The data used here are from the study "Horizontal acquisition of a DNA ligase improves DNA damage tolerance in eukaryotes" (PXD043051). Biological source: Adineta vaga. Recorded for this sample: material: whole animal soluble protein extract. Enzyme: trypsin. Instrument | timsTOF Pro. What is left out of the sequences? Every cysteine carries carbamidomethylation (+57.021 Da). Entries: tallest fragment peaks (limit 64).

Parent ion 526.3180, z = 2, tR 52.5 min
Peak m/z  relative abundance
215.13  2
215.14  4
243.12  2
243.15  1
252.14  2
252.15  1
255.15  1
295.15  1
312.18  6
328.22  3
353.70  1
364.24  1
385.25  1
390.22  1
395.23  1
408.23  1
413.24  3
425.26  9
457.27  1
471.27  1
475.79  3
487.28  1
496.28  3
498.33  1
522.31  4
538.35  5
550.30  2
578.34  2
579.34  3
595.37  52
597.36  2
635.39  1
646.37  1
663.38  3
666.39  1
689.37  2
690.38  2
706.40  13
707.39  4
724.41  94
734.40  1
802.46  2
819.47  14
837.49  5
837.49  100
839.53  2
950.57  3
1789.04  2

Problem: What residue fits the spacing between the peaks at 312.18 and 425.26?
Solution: Gap of 113.08 observed, consistent with residue mass 113.08 for leucine or isoleucine (L/I).

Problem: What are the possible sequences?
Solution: TLLEGLLHR - 0.99

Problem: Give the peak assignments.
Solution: 837.49 (y7) | 724.41 (y6) | 595.37 (y5) | 706.40 (y6-H2O) | 425.26 (y3) | 312.18 (y2) | 538.35 (y4) | 215.14 (b2) | 707.39 (y6-NH3) | 496.28 (b5-H2O) | 475.79 (y8²⁺) | 413.24 (LLEG internal) | 950.57 (y8) | 328.22 (b3) | 578.34 (y5-NH3) | 295.15 (y2-NH3) | 408.23 (y3-NH3) | 457.27 (b4) | 353.70 (y6-H2O²⁺)

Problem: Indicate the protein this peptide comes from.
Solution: G protein-coupled receptor kinase (EDS130_LOCUS28328, A0A815ACF4, Adineta ricciae), residues 432 to 440; number of other genes with the same peptide: 3.

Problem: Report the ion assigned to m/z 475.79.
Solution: The peak at m/z 475.79 is the ion y8²⁺, which here means the last 8 residues (LLEGLLHR), charge 2+.

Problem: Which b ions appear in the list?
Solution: b2, b3 and b4.

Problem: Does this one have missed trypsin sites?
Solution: There are none.